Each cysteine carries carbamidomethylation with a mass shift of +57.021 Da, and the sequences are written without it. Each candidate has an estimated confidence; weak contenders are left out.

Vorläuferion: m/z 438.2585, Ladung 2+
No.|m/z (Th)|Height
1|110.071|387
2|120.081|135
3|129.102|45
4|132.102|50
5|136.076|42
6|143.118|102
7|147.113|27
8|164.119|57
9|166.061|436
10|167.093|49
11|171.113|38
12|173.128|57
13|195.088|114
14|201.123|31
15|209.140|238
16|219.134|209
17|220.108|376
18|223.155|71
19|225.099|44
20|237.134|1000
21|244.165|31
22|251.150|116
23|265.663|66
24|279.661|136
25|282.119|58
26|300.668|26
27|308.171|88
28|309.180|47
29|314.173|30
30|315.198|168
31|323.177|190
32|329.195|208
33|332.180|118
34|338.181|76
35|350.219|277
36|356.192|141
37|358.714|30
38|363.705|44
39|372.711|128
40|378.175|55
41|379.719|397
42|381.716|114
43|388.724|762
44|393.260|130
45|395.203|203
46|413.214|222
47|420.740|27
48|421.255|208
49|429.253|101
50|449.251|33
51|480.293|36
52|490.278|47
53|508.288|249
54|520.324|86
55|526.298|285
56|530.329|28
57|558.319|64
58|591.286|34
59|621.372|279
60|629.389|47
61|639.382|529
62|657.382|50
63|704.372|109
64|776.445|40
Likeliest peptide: VHLIGHSL
Reliability: 0.99
Chemical formula: C40H66N12O10 | Intensity explained: 72% | Bond coverage: 7 of 7 | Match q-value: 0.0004 | Stretches of unproven order: none
What each peak is:
  132.102 y1
  219.134 y2
  356.192 y3
  413.214 y4
  526.298 y5
  639.382 y6
  776.445 y7
  388.724 y7²⁺
  237.134 b2
  350.219 b3
  520.324 b5
  657.382 b6
  329.195 b6²⁺
  372.711 b7²⁺
  201.123 y2-H2O
  338.181 y3-H2O
  395.203 y4-H2O
  508.288 y5-H2O
  621.372 y6-H2O
  379.719 y7-H2O²⁺
  363.705 b7-H2O²⁺
  209.140 a2
  629.389 a6
  429.253 precursor-H2O²⁺
  143.118 int. IG-CO
  167.093 int. GH-CO
  171.113 int. IG
  195.088 int. GH
  223.155 int. HL-CO
  225.099 int. HS
  251.150 int. HL
  282.119 int. GHS
  308.171 int. IGH
  421.255 int. HLIG
  110.071 imm. H

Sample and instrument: Sample conditions: run type: standard; material: synthetic tryptic peptide pool. MS instrument: Orbitrap Fusion ETD | fragmentation: HCD. Source: synthetic peptides.